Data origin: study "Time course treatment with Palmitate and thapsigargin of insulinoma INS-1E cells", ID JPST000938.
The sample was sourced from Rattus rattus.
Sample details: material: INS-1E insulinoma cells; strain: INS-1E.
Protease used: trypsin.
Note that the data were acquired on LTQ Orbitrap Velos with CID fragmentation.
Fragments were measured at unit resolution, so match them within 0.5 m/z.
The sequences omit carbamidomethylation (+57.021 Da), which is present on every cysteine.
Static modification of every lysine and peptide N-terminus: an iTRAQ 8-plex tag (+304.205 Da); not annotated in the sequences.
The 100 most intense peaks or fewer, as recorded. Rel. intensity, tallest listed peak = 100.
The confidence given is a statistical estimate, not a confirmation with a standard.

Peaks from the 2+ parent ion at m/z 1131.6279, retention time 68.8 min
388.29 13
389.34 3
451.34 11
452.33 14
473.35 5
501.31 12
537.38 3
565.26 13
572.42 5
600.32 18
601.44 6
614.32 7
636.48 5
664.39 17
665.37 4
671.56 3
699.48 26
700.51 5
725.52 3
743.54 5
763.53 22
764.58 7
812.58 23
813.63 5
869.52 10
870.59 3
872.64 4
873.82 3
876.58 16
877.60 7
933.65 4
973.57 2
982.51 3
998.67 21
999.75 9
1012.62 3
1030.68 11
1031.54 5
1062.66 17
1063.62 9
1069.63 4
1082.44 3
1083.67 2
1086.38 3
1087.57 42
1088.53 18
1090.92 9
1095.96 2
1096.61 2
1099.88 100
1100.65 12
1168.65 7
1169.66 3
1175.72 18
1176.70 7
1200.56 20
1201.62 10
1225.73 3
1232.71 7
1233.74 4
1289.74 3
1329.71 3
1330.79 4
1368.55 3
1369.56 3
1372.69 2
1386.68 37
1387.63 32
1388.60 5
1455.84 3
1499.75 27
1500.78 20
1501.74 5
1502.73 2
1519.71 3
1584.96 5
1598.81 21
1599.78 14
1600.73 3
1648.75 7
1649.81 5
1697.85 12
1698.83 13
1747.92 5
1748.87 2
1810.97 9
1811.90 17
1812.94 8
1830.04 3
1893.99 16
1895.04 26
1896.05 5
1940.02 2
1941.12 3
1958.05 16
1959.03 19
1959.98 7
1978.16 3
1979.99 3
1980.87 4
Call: M[+15.9949]IVVLGEIGGTEEYK
ID confidence: confident
PTMs: oxidation on M1 | Molecular formula: C87[13C]14H168N22[15N]2O31S | Theoretical neutral mass: 2261.2438 Da | Precursor error: -1.1 ppm | Protein: ATP-citrate synthase (Acly, P16638) | Precursor neutral mass: 2261.241 Da
Peak identities: 451.34 y1 | 614.32 y2 | 743.54 y3 | 973.57 y5 | 1030.68 y6 | 1087.57 y7 | 1200.56 y8 | 1329.71 y9 | 1386.68 y10 | 1499.75 y11 | 1598.81 y12 | 1697.85 y13 | 1810.97 y14 | 452.33 b1 | 565.26 b2 | 664.39 b3 | 763.53 b4 | 876.58 b5 | 933.65 b6 | 1062.66 b7 | 1175.72 b8 | 1232.71 b9 | 1289.74 b10 | 1519.71 b12 | 1648.75 b13 | 1811.90 b14 | 1012.62 y6-H2O | 1069.63 y7-H2O | 1372.69 b11-H2O | 537.38 a2 | 636.48 a3 | 764.58 b4 isotope | 877.60 b5 isotope | 1031.54 y6 isotope | 1063.62 b7 isotope | 1088.53 y7 isotope | 1176.70 b8 isotope | 1201.62 y8 isotope | 1233.74 b9 isotope | 1387.63 y10 isotope | 1500.78 y11 isotope | 1599.78 y12 isotope | 1649.81 b13 isotope | 1698.83 y13 isotope | 1812.94 b14 isotope